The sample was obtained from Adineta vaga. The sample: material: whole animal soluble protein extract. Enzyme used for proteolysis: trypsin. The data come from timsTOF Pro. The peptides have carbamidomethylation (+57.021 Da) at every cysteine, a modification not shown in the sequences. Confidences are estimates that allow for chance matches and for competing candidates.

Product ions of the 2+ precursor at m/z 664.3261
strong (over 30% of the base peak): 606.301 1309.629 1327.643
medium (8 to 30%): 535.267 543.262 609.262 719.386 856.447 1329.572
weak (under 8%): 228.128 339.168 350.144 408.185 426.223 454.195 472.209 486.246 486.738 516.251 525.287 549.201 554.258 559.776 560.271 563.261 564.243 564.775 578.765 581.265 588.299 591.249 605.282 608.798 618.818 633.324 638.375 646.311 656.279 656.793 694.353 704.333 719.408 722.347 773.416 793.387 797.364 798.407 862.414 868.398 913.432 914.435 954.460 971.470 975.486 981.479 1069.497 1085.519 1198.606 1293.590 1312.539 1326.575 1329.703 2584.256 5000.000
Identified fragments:
339.168: b3-H2O
454.195: b4-H2O
472.209: b4
486.246: y8(2+)
535.267: y4
543.262: y9(2+)
581.265: a5
588.299: y5-H2O
591.249: b5-H2O
606.301: y5
609.262: b5
694.353: a6
704.333: b6-H2O
719.386: y6
722.347: b6
793.387: b7
856.447: y7
862.414: b8-H2O
954.460: y8-NH3
971.470: y8
975.486: b9-H2O
1085.519: y9
1198.606: y10
1327.643: p
Ranked matches:
* ELNDHIASICR - very strong
PTMs: only the fixed ones
Monoisotopic mass: 1326.6350 Da
Error: +2.0 ppm
Explained intensity: 63%
Backbone bonds with an ion: 7 of 10
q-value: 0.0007
Order not fixed by the main ion series: S8-R11